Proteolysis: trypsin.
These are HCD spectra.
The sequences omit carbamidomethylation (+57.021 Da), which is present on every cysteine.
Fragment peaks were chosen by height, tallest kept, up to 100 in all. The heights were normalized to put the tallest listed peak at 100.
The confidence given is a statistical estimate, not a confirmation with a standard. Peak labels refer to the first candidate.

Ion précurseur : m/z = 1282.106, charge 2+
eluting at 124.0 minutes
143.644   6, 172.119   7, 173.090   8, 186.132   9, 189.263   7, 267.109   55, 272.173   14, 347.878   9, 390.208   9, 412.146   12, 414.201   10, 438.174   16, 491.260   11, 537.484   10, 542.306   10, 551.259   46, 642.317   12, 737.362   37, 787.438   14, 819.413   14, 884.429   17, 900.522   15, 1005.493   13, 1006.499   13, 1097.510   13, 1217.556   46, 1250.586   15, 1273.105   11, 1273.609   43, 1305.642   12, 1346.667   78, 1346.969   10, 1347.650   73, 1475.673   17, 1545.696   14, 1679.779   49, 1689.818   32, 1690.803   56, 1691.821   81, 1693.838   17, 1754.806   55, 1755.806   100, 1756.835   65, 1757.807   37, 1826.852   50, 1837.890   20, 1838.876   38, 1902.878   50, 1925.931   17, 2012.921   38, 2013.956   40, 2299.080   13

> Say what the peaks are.
y2 (272.173), y5 (542.306), y8 (819.413), y10 (1005.493), y13 (1346.667), y16 (1679.779), y17 (1826.852), y18 (1925.931), b2 (267.109), b4 (438.174), b5 (551.259), b7 (737.362), b8 (884.429), b11 (1217.556), prec-H2O++ (1273.105), prec-NH3++ (1273.609), internal EGNI (414.201), y10 iso1 (1006.499)

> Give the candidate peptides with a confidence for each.
HEGNISVFGFEPMLGEGGYQAAPR
Certainty: confident

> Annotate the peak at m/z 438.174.
The peak at m/z 438.174 belongs to b4, i.e. the first 4 residues (HEGN), charge 1+.

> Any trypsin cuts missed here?
Count: 0.